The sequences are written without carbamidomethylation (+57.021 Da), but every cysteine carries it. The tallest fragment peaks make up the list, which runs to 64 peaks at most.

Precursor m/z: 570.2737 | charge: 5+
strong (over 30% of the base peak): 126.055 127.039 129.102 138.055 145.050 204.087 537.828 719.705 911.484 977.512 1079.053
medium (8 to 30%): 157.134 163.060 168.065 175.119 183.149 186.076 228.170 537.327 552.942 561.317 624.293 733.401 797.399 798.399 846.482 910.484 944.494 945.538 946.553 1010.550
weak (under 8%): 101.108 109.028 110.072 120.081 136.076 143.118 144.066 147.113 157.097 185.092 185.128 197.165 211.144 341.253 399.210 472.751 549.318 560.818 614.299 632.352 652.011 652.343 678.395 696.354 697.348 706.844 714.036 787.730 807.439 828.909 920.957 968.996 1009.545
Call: KFLN(+892.32)ESYKHEQVYIR with an M+1 precursor
Reliability: fairly confident
PTMs: an N-glycan of composition HexNAc2Hex3 on N4 | Monoisotopic mass: 2845.3281 Da | Bond coverage: 5 of 14 | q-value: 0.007 | Neutral mass: 2846.332 Da (M+1 peak)
Identified fragments:
a1+	101.108
imm(H)	110.072
imm(F)	120.081
imm(Y)	136.076
HexNAc fragment	138.055
HexNAc fragment	144.066
HexNAc-2H2O	168.065
y1+	175.119
HexNAc-H2O	186.076
HexNAc	204.087
y7++	472.751
b5+	632.352
Y0+++	652.011
Y0+++ iso1	652.343
y5+	678.395
Y1+++	719.705
y6+	807.439
y7+	944.494
Y0++	977.512
Y1++	1079.053

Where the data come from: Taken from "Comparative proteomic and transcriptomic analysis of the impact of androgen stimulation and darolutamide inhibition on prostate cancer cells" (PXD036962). The sample was sourced from Homo sapiens. The sample: strain: VCaP; material: prostate cancer cell line. The protease here was trypsin. Fragmentation was carried out by HCD, with Q Exactive Plus as the instrument.